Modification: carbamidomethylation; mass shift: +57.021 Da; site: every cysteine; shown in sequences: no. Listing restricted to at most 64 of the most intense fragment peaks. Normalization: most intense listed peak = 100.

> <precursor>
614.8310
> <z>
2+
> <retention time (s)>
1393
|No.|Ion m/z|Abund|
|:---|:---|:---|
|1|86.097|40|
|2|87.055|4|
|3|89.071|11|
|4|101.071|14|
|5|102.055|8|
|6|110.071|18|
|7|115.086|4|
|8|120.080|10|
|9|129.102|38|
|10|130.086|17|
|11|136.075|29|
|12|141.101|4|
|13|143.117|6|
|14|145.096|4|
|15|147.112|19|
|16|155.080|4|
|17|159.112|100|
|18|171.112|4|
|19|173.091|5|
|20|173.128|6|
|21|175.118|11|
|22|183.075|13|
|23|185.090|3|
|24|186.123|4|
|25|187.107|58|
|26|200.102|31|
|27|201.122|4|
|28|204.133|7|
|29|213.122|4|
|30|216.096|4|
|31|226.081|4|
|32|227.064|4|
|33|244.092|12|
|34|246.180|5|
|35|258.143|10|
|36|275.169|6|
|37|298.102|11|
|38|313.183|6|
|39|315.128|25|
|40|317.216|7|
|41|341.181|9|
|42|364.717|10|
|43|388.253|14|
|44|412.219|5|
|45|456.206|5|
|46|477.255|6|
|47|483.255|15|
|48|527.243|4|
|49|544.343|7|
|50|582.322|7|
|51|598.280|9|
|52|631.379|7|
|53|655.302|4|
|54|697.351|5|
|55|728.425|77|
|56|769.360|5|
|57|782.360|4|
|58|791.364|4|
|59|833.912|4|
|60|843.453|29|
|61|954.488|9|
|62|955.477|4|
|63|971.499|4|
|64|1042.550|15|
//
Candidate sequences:
1) SVAQDPSGVAAVK (prob. 99%)
Modifications: none
Chemical formula: C52H89N15O19
Theoretical neutral mass: 1227.6459 Da
Bonds covered: 10 of 12
Source protein: ENTH domain-containing protein (PHATRDRAFT_bd1316, B7S413)
Protein positions: 78-90
Species: Phaeodactylum tricornutum
Precursor neutral mass: 1227.647 Da
Peak annotations:
y1: 147.112
y2: 246.180
y3: 317.216
y4: 388.253
y6: 544.343
y7: 631.379
y8: 728.425
y8²⁺: 364.717
y9: 843.453
y11: 1042.550
b2: 187.107
b3: 258.143
b6: 598.280
y1-H2O: 129.102
y1-NH3: 130.086
y10-NH3: 954.488
y10-H2O²⁺: 477.255
a2: 159.112
int. VA-CO: 143.117
int. VA: 171.112
int. PS: 185.090
int. AQ: 200.102
int. QD-CO: 216.096
int. QD: 244.092
int. AQD: 315.128
int. PSGV: 341.181
int. PSGVA: 412.219
int. PSGVAA: 483.255
immonium Q: 101.071

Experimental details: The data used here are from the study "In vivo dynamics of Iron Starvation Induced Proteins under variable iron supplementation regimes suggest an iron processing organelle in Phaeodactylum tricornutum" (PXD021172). The sample was obtained from Phaeodactylum tricornutum. Sample details: material: cells. Digestion of the proteins employed trypsin. The instrument used was Q Exactive Plus.